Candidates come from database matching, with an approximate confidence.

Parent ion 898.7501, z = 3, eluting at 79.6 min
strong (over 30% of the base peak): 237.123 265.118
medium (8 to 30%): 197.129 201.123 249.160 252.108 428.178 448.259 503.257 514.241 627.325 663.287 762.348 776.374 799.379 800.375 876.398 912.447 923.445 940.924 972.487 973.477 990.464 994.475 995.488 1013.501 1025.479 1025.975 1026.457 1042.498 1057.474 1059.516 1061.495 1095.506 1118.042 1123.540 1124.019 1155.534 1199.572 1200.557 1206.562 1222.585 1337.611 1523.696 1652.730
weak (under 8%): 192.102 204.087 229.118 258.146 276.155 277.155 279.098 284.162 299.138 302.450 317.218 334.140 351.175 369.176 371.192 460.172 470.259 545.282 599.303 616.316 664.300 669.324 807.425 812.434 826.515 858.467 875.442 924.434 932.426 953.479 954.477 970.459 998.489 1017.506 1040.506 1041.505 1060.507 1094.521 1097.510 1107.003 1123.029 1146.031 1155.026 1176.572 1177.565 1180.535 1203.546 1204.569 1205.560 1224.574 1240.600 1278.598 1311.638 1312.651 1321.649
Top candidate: none found
Measured neutral mass: 2693.228 Da

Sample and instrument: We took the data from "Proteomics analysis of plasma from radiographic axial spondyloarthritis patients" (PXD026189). The sample was sourced from Homo sapiens. Experimental condition: material: depleted plasma; treatment: adalimumab; clinical group: axial spondyloarthritis, non-responder. The peptides result from digestion with trypsin. The mass spectrometer was Q Exactive HF.